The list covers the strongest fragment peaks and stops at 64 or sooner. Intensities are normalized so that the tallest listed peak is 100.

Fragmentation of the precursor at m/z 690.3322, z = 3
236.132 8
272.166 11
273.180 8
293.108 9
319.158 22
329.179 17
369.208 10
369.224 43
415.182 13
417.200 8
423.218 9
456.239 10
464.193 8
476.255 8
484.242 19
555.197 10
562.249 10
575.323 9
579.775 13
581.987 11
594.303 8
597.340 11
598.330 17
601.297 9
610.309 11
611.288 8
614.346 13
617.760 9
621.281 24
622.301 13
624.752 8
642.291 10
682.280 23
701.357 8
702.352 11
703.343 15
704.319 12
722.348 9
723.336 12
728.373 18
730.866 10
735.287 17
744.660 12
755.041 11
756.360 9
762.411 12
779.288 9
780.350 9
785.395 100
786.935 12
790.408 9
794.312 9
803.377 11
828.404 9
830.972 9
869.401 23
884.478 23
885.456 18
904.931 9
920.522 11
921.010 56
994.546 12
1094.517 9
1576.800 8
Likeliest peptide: YETNLTFVGC[Carbamidomethyl]VGMLDPPR
How sure: very high, 99%
Bonds covered: 10 of 17; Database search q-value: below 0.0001; Stretches of unproven order: Y1-E2, T3-L5, V8-C10, P16-R18
Explained peaks: 293.11 b2 | 329.18 internal TNL | 369.22 y3 | 464.19 internal FVGC[Carbamidomethyl] | 484.24 y4 | 597.34 y5 | 621.28 b5 | 704.32 b6-H2O | 722.35 b6 | 728.37 y6 | 785.40 y7 | 869.40 b7 | 884.48 y8

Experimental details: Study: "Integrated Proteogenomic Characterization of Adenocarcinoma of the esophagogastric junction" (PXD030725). The sample material stems from Homo sapiens. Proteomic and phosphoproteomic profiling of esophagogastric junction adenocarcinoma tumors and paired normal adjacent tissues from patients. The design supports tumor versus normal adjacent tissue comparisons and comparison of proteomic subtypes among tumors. Recorded for this sample: material: esophagogastric junction tissue. Protease for the digest: trypsin. Spectrometer: autoflex.